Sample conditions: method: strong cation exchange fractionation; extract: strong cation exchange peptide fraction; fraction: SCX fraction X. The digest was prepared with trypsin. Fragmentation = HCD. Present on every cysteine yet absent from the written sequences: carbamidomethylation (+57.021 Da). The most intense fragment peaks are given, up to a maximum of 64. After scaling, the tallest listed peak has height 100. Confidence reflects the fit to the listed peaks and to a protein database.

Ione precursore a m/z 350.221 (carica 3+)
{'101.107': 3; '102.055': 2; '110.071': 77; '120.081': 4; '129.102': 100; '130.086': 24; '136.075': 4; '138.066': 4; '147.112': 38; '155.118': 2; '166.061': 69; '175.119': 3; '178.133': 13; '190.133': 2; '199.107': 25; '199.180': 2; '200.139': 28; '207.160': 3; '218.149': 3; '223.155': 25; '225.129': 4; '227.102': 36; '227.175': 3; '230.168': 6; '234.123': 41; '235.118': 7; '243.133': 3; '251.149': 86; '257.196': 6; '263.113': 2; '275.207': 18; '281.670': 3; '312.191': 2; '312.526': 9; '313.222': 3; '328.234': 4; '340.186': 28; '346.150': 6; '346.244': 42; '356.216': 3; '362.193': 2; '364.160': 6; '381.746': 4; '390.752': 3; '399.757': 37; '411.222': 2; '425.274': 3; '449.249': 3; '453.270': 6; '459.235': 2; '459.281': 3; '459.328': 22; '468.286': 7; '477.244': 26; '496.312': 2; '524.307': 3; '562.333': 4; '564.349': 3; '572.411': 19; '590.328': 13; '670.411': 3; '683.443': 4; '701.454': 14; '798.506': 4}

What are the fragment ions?
147.112 is y1 +K | 275.207 is y2 +K | 346.244 is y3 +A | 459.328 is y4 +L | 230.168 is y4²⁺ | 572.411 is y5 +L | 701.454 is y6 +E | 798.506 is y7 +P | 399.757 is y7²⁺ | 468.286 is y8²⁺ +H | 312.526 is y8³⁺ | 251.149 is b2 +IH | 477.244 is b4 +PE | 590.328 is b5 +L | 129.102 is y1-H2O | 130.086 is y1-NH3 | 257.196 is y2-H2O | 328.234 is y3-H2O | 683.443 is y6-H2O | 390.752 is y7-H2O²⁺ | 459.281 is y8-H2O²⁺ | 459.235 is b4-H2O | 223.155 is a2 | 449.249 is a4 | 562.333 is a5 | 199.107 is internal PE-CO | 199.180 is internal LL-CO | 200.139 is internal AK | 227.102 is internal PE | 227.175 is internal LL | 235.118 is internal HP | 243.133 is internal EL | 313.222 is internal LAK | 340.186 is internal PEL | 346.150 is internal HPE-H2O | 356.216 is internal ELL | 364.160 is internal HPE | 453.270 is internal PELL | 524.307 is internal PELLA | 101.107 is immonium K | 102.055 is immonium E | 110.071 is immonium H

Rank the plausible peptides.
IHPELLAKK
Match probability: 0.99
Also possible: none